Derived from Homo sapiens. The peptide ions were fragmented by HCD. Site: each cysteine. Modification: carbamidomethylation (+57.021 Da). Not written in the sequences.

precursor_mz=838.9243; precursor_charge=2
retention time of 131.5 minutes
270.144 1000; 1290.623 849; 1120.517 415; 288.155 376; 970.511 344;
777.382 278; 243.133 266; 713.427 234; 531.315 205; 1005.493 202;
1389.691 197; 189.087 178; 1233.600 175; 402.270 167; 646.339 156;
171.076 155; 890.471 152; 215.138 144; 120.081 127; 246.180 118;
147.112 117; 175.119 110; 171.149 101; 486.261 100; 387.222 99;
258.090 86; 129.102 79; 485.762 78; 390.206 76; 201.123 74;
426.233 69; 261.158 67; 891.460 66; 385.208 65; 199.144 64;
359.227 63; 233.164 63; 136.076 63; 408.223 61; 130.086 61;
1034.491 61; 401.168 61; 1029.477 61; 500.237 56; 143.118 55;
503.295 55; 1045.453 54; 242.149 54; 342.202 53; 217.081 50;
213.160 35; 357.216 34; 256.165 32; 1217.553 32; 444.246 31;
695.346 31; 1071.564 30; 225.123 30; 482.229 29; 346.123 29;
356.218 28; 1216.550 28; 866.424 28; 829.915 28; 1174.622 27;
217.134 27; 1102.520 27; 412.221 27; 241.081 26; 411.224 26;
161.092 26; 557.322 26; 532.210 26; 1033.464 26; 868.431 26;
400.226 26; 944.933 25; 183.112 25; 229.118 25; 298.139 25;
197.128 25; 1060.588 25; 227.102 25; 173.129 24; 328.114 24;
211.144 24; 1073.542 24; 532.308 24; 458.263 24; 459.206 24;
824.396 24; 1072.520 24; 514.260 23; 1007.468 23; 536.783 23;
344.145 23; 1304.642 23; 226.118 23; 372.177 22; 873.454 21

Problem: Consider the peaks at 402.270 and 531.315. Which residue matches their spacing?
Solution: The gap amounts to 129.045; the matching residue is glutamate (E) at residue mass 129.043.

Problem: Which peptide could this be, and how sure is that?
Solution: {"STVVGLDDIMDEGVVK": "99%"}

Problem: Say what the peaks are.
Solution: y1 at 147.11 | y2 at 246.18 | y4 at 402.27 | y5 at 531.32 | y6 at 646.34 | y7 at 777.38 | y8 at 890.47 | y9 at 1005.49 | y10 at 1120.52 | y11 at 1233.60 | y12 at 1290.62 | y13 at 1389.69 | y13(2+) at 695.35 | b2 at 189.09 | b3 at 288.16 | b4 at 387.22 | b5 at 444.25 | b6 at 557.32 | y1-H2O at 129.10 | y1-NH3 at 130.09 | y10-H2O at 1102.52 | b2-H2O at 171.08 | b3-H2O at 270.14 | b5-H2O at 426.23 | a2 at 161.09 | a4 at 359.23 | parent-H2O(2+) at 829.92 | int(VV-CO) at 171.15 | int(TV-CO) at 173.13 | int(TV-H2O) at 183.11 | int(VV) at 199.14 | int(TV) at 201.12 | int(LD) at 229.12 | int(VVG) at 256.17 | int(LDD) at 344.15 | int(VGLD) at 385.21 | int(GLDD) at 401.17

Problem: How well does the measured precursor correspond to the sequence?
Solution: A theoretical m/z of 838.9242 puts the error at +0.1 ppm.

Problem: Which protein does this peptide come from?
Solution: PHD finger protein 3 (PHF3, Q92576), residues 80 to 95.

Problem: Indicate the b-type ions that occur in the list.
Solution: b2, b3, b4, b5 and b6.